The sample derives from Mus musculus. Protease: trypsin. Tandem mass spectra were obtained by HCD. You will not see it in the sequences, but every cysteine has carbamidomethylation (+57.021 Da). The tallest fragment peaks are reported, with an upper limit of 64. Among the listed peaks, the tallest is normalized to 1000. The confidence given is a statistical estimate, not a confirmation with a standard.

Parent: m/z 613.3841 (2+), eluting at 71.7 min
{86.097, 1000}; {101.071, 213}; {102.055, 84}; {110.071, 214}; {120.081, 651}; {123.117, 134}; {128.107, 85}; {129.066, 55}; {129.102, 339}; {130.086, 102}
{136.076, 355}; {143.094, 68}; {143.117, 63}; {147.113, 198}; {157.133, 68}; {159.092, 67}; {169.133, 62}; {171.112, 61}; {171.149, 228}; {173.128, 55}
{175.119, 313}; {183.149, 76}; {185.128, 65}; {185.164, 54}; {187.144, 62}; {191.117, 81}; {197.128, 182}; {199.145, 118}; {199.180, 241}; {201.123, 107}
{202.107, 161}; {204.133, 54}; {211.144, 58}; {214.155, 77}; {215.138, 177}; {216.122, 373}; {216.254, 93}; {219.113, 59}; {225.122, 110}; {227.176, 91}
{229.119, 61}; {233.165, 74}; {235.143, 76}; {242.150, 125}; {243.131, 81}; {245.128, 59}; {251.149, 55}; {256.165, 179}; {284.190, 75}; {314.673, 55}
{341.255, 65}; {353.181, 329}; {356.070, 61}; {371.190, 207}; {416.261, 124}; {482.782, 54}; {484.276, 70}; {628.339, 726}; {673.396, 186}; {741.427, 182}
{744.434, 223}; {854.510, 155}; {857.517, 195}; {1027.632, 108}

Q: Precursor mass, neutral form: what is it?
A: In daltons, 1224.754, from (m/z − 1.00728) × 2.

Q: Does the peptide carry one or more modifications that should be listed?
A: None to report.

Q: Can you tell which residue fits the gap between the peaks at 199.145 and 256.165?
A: The peaks are 57.020 apart, matching glycine (G) with residue mass 57.021.

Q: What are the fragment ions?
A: 175.119 (y_1 +R), 673.396 (y_7), 744.434 (y_8 +A), 857.517 (y_9 +L), 1027.632 (y_11 +GL), 199.145 (b_2 +VV), 256.165 (b_3 +G), 171.149 (a_2), 242.150 (internal LAG), 86.097 (immonium L/I)

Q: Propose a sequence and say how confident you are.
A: VVGLLAGTLGVAR (99%)
Likely interfering peptide: ELQLIPDQLR/2 at m/z 612.85, with 371.190 (b_3), 416.261 (y_3), 484.276 (b_4), 628.339 (y_5), 741.427 (y_6), 854.510 (y_7)